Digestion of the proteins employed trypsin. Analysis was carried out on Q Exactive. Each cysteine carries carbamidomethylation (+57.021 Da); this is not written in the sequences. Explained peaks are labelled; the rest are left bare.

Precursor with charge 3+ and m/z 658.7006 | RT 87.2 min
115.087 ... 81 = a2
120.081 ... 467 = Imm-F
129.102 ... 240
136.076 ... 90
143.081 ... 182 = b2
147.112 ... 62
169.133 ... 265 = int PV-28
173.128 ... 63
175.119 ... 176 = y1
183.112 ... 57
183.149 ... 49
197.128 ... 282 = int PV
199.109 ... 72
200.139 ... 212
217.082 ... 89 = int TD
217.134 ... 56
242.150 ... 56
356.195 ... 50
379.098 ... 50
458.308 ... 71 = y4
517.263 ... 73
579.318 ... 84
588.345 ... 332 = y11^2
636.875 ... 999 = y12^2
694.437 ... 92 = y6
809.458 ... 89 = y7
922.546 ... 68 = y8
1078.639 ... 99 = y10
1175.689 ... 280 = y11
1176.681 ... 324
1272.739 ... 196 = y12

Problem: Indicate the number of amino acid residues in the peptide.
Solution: Its length is 19 residues.

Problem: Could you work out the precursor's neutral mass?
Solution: With 1.00728 as the proton mass, (m/z − 1.00728) × 3 = 1973.080 Da.

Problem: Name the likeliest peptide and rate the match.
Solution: AATDPVFPPGVIDVHGILR (99%)

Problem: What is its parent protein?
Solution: NAD(P)-binding domain-containing protein (LOC101267829, A0A3Q7IE43), residues 257 to 275.

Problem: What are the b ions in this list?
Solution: b2.

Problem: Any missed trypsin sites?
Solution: There are none.